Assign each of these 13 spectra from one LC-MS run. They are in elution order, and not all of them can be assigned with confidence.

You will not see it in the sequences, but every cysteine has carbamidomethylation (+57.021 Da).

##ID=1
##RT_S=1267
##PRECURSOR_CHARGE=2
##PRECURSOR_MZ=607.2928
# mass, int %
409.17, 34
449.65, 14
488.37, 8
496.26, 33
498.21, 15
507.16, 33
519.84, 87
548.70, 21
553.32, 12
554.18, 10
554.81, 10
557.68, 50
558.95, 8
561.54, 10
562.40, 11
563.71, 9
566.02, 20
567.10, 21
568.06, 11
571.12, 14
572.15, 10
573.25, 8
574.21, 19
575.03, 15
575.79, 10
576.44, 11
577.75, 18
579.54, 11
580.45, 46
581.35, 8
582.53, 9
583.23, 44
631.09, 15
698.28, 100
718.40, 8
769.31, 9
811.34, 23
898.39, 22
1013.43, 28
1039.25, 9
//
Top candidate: VTN[Deamidated]SLDSSPHR
Est. probability: 99%
Share of listed intensity explained: 48% | Protein: Ryanodine receptor 2 (Ryr2, E9Q401) | Species: Mus musculus
Peaks accounted for:
y6	698.28
y10^2	557.68
y5	583.23
y3	409.17
y4	496.26
y9^2	507.16
y9	1013.43
y7	811.34
y8	898.39
b5-H2O	498.21
y8^2	449.65
b7	718.40
a5	488.37

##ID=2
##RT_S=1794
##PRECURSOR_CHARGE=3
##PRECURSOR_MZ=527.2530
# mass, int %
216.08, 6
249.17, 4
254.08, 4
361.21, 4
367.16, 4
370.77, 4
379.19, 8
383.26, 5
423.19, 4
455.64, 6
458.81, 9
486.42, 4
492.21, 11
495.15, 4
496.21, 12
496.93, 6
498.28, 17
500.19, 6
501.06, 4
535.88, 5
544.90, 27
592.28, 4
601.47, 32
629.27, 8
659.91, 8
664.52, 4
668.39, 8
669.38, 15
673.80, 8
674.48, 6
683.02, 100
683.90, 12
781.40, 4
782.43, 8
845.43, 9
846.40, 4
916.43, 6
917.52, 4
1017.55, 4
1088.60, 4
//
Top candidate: SKYLATAS[Formyl]TMDHAR
Est. probability: 55%
Lower-ranked matches: SKYLATAST[Formyl]MDHAR - 30%
Too few site-determining ions to place the modification firmly.
Peaks accounted for (best match):
y12^2	683.02
y11^2	601.47
y10^2	544.90
y4	498.28
b4	492.21
y7	845.43
y8^2	458.81
b3	379.19
y5	629.27
y12-H2O^2	673.80
b2	216.08
y9-H2O^2	500.19
y8	916.43
y10-H2O^2	535.88
y3	383.26
y9	1017.55
y8+i	917.52
b3-H2O	361.21
y7^2	423.19
y10	1088.60
y7+i	846.40
b6	664.52
y11-H2O^2	592.28

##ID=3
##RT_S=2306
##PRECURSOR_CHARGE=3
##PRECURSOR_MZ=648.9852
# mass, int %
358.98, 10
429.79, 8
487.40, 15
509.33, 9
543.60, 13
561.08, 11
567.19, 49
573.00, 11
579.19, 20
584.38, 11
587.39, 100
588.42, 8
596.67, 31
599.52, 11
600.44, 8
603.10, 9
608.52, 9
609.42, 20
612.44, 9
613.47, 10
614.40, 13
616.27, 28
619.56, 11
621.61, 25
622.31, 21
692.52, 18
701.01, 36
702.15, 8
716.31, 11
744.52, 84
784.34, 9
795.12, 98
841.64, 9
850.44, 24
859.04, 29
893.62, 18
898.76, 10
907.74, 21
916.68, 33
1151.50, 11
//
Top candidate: IS[Formyl]QTSQVSIDAAHGYSPR
Est. probability: 50%
Lower-ranked matches: [Formyl]-ISQTSQVSIDAAHGYSPR - 30%; other - 20%
Too few site-determining ions to place the modification firmly.
Peaks accounted for (best match):
y11^2	587.39
y15^2	795.12
y14^2	744.52
y13^2	701.01
y17^2	916.68
y16^2	859.04
y5	579.19
y9^2	487.40
y10^2	543.60
y16^3	573.00
y6	716.31
y3 or y6^2	358.98
y8^2	429.79

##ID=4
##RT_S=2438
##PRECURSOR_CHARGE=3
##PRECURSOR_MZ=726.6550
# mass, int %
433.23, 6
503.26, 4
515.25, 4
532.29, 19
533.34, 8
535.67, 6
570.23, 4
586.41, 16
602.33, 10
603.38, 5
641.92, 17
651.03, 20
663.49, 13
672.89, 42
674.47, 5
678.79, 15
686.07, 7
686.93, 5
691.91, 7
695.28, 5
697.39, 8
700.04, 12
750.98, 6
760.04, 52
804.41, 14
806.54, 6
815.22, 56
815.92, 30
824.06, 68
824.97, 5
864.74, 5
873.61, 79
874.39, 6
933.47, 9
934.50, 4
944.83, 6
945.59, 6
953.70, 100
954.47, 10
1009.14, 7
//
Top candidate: SGQCVQAFETHESDVNS[Formyl]VR
Est. probability: 80%
Lower-ranked matches: other - 20%
Peaks accounted for:
y16^2	953.70
y15^2	873.61
y14^2	824.06
y13^2	760.04
y11^2	651.03
b5	532.29
y11-H2O^2	641.92
y10^2	586.41
b12-H2O^2 or y17^3	678.79
y7	804.41
y5	602.33
y8	933.47
b5+i	533.34
b4	433.23
y5+i	603.38
b5-NH3	515.25
y4	503.26
y8+i	934.50

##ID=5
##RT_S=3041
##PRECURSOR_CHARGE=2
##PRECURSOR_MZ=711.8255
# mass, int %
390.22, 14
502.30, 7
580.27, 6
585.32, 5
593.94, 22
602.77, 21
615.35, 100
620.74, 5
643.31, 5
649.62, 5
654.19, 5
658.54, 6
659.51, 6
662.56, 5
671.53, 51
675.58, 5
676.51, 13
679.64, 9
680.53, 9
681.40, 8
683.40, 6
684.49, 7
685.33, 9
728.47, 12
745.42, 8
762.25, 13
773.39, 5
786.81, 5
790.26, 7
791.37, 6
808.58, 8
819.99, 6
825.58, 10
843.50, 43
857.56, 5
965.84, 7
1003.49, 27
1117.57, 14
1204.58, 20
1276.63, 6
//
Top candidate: AFSNCS[Formyl]LPQGWK
Est. probability: 90%
Share of listed intensity explained: 59%
Peaks accounted for:
y5	615.35
y7	843.50
y8	1003.49
y10-H2O^2	593.94
y10^2	602.77
y10	1204.58
y3	390.22
y9	1117.57
y11^2	676.51
y6	728.47
b7-H2O	790.26
y8^2	502.30
b5	580.27
b11	1276.63

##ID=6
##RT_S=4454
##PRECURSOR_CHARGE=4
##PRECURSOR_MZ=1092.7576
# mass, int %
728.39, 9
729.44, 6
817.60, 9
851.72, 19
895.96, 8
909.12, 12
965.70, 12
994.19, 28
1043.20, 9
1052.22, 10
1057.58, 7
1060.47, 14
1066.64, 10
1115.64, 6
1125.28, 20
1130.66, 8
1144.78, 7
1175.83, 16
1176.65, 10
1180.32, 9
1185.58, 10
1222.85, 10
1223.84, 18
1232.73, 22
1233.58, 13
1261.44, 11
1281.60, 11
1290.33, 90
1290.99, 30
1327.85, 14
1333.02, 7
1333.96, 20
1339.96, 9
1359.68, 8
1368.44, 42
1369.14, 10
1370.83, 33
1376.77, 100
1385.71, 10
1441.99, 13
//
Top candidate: LQEESDLELAKETFGVN[Deamidated]NTVYGIDAMNPSSRDDFTEFGK
Est. probability: 35%
Lower-ranked matches: LQEESDLELAKETFGVNN[Deamidated]TVYGIDAMNPSSRDDFTEFGK - 25%; LQEESDLELAKETFGVNNTVYGIDAMN[Deamidated]PSSRDDFTEFGK - 15%; LQ[Deamidated]EESDLELAKETFGVNNTVYGIDAMNPSSRDDFTEFGK - 5%; other - 20%
Too few site-determining ions to place the modification firmly.
Peaks accounted for (best match):
y37^3	1376.77
y23^2	1290.33
y25^2	1368.44
y18^2	994.19
y22^2	1232.73
y20^2	1125.28
y21^2	1175.83
b19^2	1060.47
y26^2	1441.99
y16^2	909.12
y17^2	965.70
y34^3	1261.44
y32^3	1185.58
y19-H2O^2	1066.64
y12 or b12	1385.71
y24^2 or b36^3	1339.96
b14^2	817.60
y6	728.39
b9	1057.58

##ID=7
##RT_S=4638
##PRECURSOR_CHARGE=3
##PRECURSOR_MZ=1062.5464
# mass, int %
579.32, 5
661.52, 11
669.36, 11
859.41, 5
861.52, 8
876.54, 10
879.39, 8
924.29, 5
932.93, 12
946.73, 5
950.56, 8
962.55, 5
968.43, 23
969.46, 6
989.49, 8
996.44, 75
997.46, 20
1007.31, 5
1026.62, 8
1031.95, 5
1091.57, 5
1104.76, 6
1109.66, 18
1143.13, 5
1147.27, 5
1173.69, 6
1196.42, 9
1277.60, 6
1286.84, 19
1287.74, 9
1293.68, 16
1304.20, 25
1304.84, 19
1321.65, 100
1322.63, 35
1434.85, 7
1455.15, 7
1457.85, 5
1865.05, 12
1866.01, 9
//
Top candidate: YLSSQPSIQKPEVFFLPDLPT[Formyl]TPYFSR
Est. probability: 15%
Lower-ranked matches: YLSSQPSIQKPEVFFLPDLPTT[Formyl]PYFSR - 15%; other - 70%
Too few site-determining ions to place the modification firmly.
Peaks accounted for (best match):
y11	1321.65
y8	996.44
y11+i	1322.63
y22^2	1304.20
y8+i	997.46
y9	1109.66
b16^2	932.93
b16	1865.05
y11^2	661.52
y5	669.36
b8 or b15^2	876.54
b16+i	1866.01
y12	1434.85
y25^2	1455.15
b8-NH3	859.41
b5	579.32
b16-H2O^2	924.29
b13	1457.85

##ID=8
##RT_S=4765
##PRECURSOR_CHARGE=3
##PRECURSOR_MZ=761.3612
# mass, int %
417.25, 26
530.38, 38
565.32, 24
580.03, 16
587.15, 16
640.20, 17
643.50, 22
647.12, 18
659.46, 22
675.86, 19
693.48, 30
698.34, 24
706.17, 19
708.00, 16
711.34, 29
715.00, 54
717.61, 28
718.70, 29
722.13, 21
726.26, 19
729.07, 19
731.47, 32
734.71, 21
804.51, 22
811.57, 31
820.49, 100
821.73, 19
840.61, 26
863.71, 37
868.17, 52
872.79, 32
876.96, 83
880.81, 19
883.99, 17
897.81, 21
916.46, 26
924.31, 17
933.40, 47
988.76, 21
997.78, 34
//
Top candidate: [Formyl]-FLQLLCEGHNSDFQNYLR
Est. probability: 85%
Lower-ranked matches: other - 15%
Share of listed intensity explained: 43%
Peaks accounted for:
y13^2	820.49
y14^2	876.96
y15^2	933.40
b4	530.38
y16^2	997.78
y5	693.48
y6	840.61
b3	417.25
b15^2	916.46
y4	565.32
b5	643.50
b12^2	722.13
y11^2	675.86

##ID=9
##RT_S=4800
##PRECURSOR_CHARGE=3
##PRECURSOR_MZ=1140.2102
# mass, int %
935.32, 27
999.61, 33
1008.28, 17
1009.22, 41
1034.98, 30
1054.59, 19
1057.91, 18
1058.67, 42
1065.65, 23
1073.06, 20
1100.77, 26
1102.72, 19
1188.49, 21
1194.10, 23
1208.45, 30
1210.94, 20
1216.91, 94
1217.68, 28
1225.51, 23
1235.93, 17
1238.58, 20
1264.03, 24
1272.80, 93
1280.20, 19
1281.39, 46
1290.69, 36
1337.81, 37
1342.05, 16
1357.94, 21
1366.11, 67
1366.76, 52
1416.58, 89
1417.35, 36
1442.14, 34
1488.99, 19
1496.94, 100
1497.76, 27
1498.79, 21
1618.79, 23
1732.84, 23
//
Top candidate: LADQCTGLQGFLVFHSFGGGTGSGFTS[Formyl]LLMER
Est. probability: 15%
Lower-ranked matches: LADQCTGLQGFLVFHSFGGGTGS[Formyl]GFTSLLMER - 15%; LADQCTGLQGFLVFHSFGGGTGSGFT[Formyl]SLLMER - 10%; other - 60%
Too few site-determining ions to place the modification firmly.
Peaks accounted for (best match):
y23^2	1216.91
y27^2	1416.58
y26^2	1366.11
y18^2	935.32
y11	1225.51
y22^2	1188.49
y31^3	1102.72
y20^2	1057.91
y19^2	1008.28

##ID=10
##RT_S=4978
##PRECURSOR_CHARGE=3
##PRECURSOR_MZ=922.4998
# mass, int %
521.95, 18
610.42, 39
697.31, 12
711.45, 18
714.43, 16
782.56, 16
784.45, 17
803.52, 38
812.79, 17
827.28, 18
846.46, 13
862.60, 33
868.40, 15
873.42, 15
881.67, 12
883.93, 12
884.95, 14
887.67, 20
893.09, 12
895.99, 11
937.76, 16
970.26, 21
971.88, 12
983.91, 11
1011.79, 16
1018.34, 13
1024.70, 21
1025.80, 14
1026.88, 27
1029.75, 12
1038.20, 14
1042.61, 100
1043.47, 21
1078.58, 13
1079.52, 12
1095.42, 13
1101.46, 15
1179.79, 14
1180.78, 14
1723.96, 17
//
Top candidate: ELNN[Deamidated]EILGPVVQFLGVPYATPPLGAR
Est. probability: 45%
Lower-ranked matches: ELN[Deamidated]NEILGPVVQFLGVPYATPPLGAR - 45%; other - 10%
Too few site-determining ions to place the modification firmly.
Peaks accounted for (best match):
y10	1042.61
y6	610.42
b16^2	862.60
y20^2	1026.88
y19^2	970.26
y10+i	1043.47
y10^2	521.95
y7	711.45
b14^2	784.45
b15^2	812.79
b16	1723.96
y8	782.56
b6	714.43
b11	1179.79
b20^2	1078.58
y17^2	893.09
b6-NH3	697.31

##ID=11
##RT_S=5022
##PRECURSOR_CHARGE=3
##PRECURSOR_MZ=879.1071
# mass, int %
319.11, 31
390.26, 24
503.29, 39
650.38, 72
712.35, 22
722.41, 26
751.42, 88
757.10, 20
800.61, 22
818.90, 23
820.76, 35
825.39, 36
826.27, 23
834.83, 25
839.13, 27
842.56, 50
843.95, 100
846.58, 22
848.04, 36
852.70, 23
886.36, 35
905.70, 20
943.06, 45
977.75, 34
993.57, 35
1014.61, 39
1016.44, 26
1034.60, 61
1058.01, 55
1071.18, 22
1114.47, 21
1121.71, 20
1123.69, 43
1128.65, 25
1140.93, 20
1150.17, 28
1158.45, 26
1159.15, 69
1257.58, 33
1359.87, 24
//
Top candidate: NNSNGLEIGCVVDAASGLLTFIAN[Deamidated]GK
Est. probability: 85%
Lower-ranked matches: other - 15%
Share of listed intensity explained: 64%
Peaks accounted for:
y7	751.42
y6	650.38
b23^2	1159.15
y10	1034.60
b21-H2O^2	1058.01
b8	842.56
b19^2	943.06
b22^2	1123.69
y5	503.29
b8-NH3	825.39
b20^2	993.57
b18^2	886.36
y9	977.75
b12	1257.58
y3	319.11
b23-H2O^2	1150.17
b11	1158.45
b14^2	722.41
y4	390.26
b8-NH3+i	826.27
y8-H2O	846.58
b7-NH3	712.35
y11	1121.71

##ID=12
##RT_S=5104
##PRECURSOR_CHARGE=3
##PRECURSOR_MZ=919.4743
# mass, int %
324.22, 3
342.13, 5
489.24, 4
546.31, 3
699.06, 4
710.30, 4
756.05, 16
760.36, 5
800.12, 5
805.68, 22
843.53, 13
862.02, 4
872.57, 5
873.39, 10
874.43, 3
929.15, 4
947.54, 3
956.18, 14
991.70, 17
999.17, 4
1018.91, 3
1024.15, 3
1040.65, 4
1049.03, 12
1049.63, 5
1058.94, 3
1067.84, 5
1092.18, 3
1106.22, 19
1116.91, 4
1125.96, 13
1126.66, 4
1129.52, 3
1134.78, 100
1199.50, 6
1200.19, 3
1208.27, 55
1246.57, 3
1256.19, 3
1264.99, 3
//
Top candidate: [Formyl]-ISLFGNDATSIVNCLHILGQTLDAR
Est. probability: 75%
Lower-ranked matches: IS[Formyl]LFGNDATSIVNCLHILGQTLDAR - 10%
Too few site-determining ions to place the modification firmly.
Peaks accounted for (best match):
y21^2	1134.78
y22^2	1208.27
y14^2	805.68
y20^2	1106.22
y18^2	991.70
y13^2	756.05
y17^2	956.18
y21-H2O^2 or y21-NH3^2	1125.96
y23^3	843.53
y19^2	1049.03
y8	873.39
y24^3	872.57
y7	760.36
b3	342.13
y15^2	862.02
b18^2	999.17
b4	489.24
y12^2	699.06
y8+i	874.43
b3-H2O	324.22
b11-H2O	1129.52
b12	1246.57
b5	546.31

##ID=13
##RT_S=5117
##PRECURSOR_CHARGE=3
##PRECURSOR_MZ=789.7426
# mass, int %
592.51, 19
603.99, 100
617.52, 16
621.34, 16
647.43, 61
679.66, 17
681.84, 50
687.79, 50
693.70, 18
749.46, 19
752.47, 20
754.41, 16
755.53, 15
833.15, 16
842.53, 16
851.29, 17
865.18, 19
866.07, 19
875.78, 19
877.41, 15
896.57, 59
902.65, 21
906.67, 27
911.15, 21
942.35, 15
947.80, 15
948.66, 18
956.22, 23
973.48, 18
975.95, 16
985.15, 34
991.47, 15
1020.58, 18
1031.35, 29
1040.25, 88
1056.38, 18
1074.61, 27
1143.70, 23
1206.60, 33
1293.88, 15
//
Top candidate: [Formyl]-LFPAVFAQATSPNVFQFELGR
Est. probability: 65%
Lower-ranked matches: other - 35%
Peaks accounted for:
y10^2	603.99
y19^2	1040.25
y11^2	647.43
y7	896.57
y10	1206.60
y16^2	906.67
b10	1074.61
y17^2	956.22
b8	902.65
y6	749.46
b16-H2O^2	865.18
b9	973.48
y5	621.34
y15^2	833.15
y18^2	991.47
y11	1293.88

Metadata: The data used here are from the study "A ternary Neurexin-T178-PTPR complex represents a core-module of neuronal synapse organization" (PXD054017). Organisms in this study: Mus musculus and Rattus norvegicus. Recorded for this sample: material: brain membrane fraction; treatment: affinity purification with anti-GBRG2; method: Orbitrap Elite, CID top10. Peptides were generated by digestion with trypsin. Fragment masses are of low resolution, good to about 0.5 m/z.